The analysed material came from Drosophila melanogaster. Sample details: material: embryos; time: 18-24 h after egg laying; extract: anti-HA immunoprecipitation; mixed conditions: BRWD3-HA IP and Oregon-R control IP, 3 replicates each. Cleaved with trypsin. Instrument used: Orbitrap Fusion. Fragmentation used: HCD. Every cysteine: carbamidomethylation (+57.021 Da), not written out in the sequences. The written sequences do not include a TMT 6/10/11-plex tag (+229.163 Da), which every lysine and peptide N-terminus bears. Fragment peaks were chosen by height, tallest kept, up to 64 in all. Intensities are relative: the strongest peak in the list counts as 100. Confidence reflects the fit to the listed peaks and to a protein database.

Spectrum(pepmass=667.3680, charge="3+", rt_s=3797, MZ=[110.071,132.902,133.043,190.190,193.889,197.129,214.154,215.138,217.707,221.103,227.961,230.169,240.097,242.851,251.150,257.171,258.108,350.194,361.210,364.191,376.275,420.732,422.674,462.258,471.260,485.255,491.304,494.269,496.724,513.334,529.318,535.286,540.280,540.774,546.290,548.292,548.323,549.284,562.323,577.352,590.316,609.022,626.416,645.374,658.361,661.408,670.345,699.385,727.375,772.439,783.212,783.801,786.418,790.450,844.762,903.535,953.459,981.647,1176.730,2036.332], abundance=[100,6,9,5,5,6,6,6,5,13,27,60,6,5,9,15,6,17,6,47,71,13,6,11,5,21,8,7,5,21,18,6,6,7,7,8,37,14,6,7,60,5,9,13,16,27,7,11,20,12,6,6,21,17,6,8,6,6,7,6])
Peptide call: MTQHLEQLELGDK
Estimated confidence: 99%
PTMs: only the fixed ones | Chemical formula: C81[13C]8H148N20[15N]2O27S | Monoisotopic mass: 1999.0814 Da | Error: +0.4 ppm | Precursor neutral mass: 1999.082 Da
Peak identities: H immonium 110.071, y1 376.275, whole tag 230.169, b3 590.316, b4++ 364.191, y3 548.323, y4 661.408, b6++ 485.255, b4 727.375, y5 790.450, b7++ 549.284, b5++ 420.732, y5-H2O 772.439, b2 462.258, a4 699.385, internal HL 251.150, y2 491.304, y6 903.535, b9++ 670.345, b7-NH3++ 540.774, b1 361.210, b7-H2O++ 540.280, internal EQ-H2O 240.097, internal EQ 258.108, a3 562.323